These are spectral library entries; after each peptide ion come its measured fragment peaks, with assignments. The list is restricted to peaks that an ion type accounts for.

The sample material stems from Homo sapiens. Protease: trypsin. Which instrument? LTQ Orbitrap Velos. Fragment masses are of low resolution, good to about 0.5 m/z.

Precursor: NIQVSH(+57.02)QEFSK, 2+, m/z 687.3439
[
200.17/156 "a2"
356.31/315 "b3"
381.34/176 "y3"
510.25/148 "y4 or y8 2+"
630.67/337 "y10 2+"
638.50/257 "y5"
832.52/332 "y6"
833.54/140 "y6 13C"
847.53/191 "b7-NH3"
919.56/999 "y7"
920.56/396 "y7 13C"
976.56/124 "b8-NH3"
993.65/167 "b8"
1018.66/545 "y8"
1019.65/237 "y8 13C"
1129.68/197 "y9-NH3"
1140.70/197 "b9"
1141.80/124 "b9 13C"
1146.68/348 "y9"
1147.67/279 "y9 13C"
]
Assignment confidence: highly likely

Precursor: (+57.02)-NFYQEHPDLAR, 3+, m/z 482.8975
[
286.43/29 "y5 2+"
291.28/88 "a2"
319.28/48 "b2"
354.70/44 "y6 2+"
359.40/41 "y3"
456.40/101 "y4-H2O"
553.35/113 "y5-H2O"
565.06/999 "y9 2+"
571.45/142 "y5"
610.63/410 "b4"
708.45/34 "y6"
837.52/22 "y7"
]
Assignment confidence: highly likely

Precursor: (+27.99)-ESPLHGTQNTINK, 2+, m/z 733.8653
[
261.19/98 "y2"
374.35/72 "y3"
475.42/78 "y4"
498.05/154 "y9-H2O 2+"
506.98/383 "y9 2+"
547.46/72 "b10 2+"
564.36/106 "a5"
589.40/96 "y5"
592.30/223 "b5"
612.10/267 "y11 2+"
649.42/75 "b6"
655.61/481 "y12 2+"
750.45/65 "b7"
818.50/83 "y7"
858.61/78 "y8-NH3"
860.47/65 "b8-H2O"
875.54/999 "y8"
876.55/335 "y8 13C"
878.55/103 "b8"
992.53/105 "b9"
1012.57/232 "y9"
1013.61/127 "y9 13C"
1075.47/103 "b10-H2O"
1093.56/100 "b10"
1094.60/66 "b10 13C"
1188.68/110 "b11-H2O"
1189.64/117 "b11-NH3"
1206.64/87 "b11"
1320.78/77 "b12"
]
Assignment confidence: highly likely